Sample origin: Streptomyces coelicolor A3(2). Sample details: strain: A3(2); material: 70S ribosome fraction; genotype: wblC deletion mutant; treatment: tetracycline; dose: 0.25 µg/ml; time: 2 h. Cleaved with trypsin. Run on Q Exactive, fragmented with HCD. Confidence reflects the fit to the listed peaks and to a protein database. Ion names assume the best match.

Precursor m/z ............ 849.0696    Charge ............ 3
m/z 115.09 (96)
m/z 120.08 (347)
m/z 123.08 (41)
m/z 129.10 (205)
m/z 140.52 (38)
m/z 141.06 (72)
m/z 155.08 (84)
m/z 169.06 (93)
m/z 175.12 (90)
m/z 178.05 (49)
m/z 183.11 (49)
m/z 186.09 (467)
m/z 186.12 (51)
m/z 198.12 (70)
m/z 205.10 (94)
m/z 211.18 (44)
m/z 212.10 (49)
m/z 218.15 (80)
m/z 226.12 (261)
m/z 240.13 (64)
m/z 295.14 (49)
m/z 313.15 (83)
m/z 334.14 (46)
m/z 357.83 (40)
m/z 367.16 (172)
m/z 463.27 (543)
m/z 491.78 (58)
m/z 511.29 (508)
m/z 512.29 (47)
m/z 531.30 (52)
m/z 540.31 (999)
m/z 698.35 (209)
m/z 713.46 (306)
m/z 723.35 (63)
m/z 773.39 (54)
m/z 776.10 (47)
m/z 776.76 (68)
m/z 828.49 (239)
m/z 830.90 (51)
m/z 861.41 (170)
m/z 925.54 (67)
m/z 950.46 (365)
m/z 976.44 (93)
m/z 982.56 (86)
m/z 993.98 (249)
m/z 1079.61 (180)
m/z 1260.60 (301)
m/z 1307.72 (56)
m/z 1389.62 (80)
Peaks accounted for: 175.12 is y1 +R, 511.29 is y5, 773.39 is y7 +FD, 830.90 is y15++, 950.46 is y18++ +PAA, 993.98 is y19++ +S, 205.10 is b2 +FG, 334.14 is b3 +E, 240.13 is internal PAA, 295.14 is internal PQS-H2O, 313.15 is internal PQS, 120.08 is imm. F
Top hit: FGEPQSPAATAEFARPDFDAPAPR
ID confidence: 90%
Mods: none
Theoretical neutral mass: 2544.2034 Da
Error: -6.4 ppm
Cleavages seen: 8 of 23
Protein's organism: Streptomyces coelicolor
Neutral mass: 2544.187 Da